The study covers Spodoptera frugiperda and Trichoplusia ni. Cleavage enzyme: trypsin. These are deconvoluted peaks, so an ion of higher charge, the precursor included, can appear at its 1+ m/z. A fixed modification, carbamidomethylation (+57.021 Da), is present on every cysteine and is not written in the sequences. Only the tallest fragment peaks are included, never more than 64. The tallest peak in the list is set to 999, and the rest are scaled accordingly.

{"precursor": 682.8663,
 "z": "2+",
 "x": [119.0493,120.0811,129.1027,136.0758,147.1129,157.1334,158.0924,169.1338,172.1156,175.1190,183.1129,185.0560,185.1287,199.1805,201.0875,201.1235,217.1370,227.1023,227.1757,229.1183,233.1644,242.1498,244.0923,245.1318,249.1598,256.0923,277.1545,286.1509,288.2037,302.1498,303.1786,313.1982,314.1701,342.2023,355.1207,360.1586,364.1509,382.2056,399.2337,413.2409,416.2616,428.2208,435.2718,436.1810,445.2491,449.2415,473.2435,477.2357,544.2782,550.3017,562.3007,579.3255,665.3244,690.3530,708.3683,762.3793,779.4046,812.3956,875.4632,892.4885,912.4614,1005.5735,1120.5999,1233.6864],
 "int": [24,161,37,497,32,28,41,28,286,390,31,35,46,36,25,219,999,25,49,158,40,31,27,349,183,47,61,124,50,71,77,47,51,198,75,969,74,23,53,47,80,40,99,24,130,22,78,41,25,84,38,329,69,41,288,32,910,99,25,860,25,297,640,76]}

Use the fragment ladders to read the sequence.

Given a precursor m/z of 682.8663 and a charge of 2+, the neutral mass equals 1363.718 Da.

For the y series, read from the C-terminus and start from water plus a proton (19.018):
y1 175.1190: +156.1012 = R
y2 303.1786: +128.0596 = Q
y3 416.2616: +113.0830 = L/I
y4 579.3255: +163.0639 = Y
y5 708.3683: +129.0428 = E
y6 779.4046: +71.0363 = A
y7 892.4885: +113.0839 = L/I
y8 1005.5735: +113.0850 = L/I
y9 1120.5999: +115.0264 = D
y10 1233.6864: +113.0865 = L/I
Spacing between the final y ion and MH+: 131.04 = M

b series (read from the N-terminus; start 1.007, a proton):
b2 245.1318: +244.1245 = a mass that would fit F + P, or L/I + M
b3 360.1586: +115.0268 = D
b4 473.2435: +113.0849 = L/I

Peptide matched to the spectrum: MLDILAEYLQR, computed mass 1363.717 Da. The masses do not tell L from I, so that choice is not read from the ladders.

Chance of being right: 99%
Peak annotations:
- imm Y, 136.0758
- LA-CO internal, 157.1334
- y1-NH3, 158.0924
- y1, 175.1190
- LA internal, 185.1287
- IL-CO internal, 199.1805
- AE internal, 201.0875
- LD-CO internal, 201.1235
- a2, 217.1370
- IL internal, 227.1757
- LD internal, 229.1183
- LQ internal, 242.1498
- b2, 245.1318
- YL-CO internal, 249.1598
- YL internal, 277.1545
- y2-NH3, 286.1509
- y2, 303.1786
- LAE internal, 314.1701
- LDI internal, 342.2023
- b3, 360.1586
- AEY internal, 364.1509
- y3-NH3, 399.2337
- DILA internal, 413.2409
- y3, 416.2616
- a4, 445.2491
- b4, 473.2435
- LAEY internal, 477.2357
- y4-NH3, 562.3007
- y4, 579.3255
- y5-H2O, 690.3530
- y5, 708.3683
- y6-NH3, 762.3793
- y6, 779.4046
- y7-NH3, 875.4632
- y7, 892.4885
- y8, 1005.5735
- y9, 1120.5999
- y10, 1233.6864